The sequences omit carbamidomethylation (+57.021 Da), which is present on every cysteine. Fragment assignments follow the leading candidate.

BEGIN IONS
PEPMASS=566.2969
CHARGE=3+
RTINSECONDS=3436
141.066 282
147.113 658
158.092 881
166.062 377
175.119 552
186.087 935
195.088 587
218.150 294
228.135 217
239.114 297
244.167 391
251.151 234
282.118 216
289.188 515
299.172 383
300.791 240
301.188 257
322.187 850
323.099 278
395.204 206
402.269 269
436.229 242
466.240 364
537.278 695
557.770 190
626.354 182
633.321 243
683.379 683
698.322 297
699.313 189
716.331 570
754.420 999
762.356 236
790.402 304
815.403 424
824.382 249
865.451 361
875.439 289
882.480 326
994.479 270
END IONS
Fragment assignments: no ion series assigned
Shortlist: not identified
Precursor neutral mass: 1695.869 Da

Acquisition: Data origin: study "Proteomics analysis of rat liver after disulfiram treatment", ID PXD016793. The sample originates from Rattus norvegicus. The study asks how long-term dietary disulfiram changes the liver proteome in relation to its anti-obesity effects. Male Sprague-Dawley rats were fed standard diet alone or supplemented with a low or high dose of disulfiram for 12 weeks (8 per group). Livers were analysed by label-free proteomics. Conditions of this sample: strain: Sprague-Dawley; material: liver; treatment: none (standard diet alone); dose: 0 mg/kg body weight; medium: standard diet; time: 12 weeks. Proteolysis was carried out with trypsin. Note that the data were acquired on Q Exactive with HCD fragmentation.